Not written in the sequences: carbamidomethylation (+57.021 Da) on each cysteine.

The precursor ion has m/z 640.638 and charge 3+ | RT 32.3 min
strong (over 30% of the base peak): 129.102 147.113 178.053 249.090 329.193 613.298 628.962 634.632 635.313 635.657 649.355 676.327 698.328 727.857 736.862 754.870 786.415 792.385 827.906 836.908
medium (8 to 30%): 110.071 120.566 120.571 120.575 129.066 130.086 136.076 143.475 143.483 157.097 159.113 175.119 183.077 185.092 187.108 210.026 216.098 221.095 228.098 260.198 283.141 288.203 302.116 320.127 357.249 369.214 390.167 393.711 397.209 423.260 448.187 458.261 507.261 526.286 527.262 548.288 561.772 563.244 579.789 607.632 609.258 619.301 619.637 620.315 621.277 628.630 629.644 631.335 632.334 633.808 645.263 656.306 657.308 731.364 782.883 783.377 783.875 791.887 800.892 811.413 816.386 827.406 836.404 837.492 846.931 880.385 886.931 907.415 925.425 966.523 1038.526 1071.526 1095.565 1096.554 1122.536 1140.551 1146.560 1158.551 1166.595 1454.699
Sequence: M(ox)TAQSQVS(fo)WAHPEYIK (prob. 55%)
Precursor neutral mass: 1918.892 Da
Peak labels: 110.071 = immonium H; 129.102 = y1-H2O; 130.086 = y1-NH3; 136.076 = immonium Y; 147.113 = y1; 185.092 = b2-CH4SO; 221.095 = a2; 249.090 = b2; 260.198 = y2; 302.116 = b3-H2O; 320.127 = b3; 390.167 = int PEY; 393.711 = y6^2+; 423.260 = y3; 448.187 = b4; 619.301 = prec-CH4SO^3+; 619.637 = prec-CH4SO^3+ 13C; 620.315 = y10-H2O^2+; 632.334 = y5-NH3; 634.632 = prec-H2O^3+; 645.263 = b6-H2O; 649.355 = y5; 727.857 = y12-H2O^2+; 736.862 = y12^2+; 786.415 = y6; 791.887 = y13-H2O^2+; 792.385 = y13-NH3^2+; 800.892 = y13^2+; 827.406 = y14-H2O^2+; 827.906 = y14-H2O^2+ 13C; 836.404 = y14^2+; 836.908 = y14^2+ 13C; 886.931 = y15^2+; 1140.551 = y9-H2O; 1158.551 = y9; 1454.699 = y12-H2O

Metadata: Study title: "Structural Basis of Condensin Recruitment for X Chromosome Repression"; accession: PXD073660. The sample derives from Caenorhabditis elegans. The protein sample was treated with trypsin for digestion. Instrument | Orbitrap Ascend.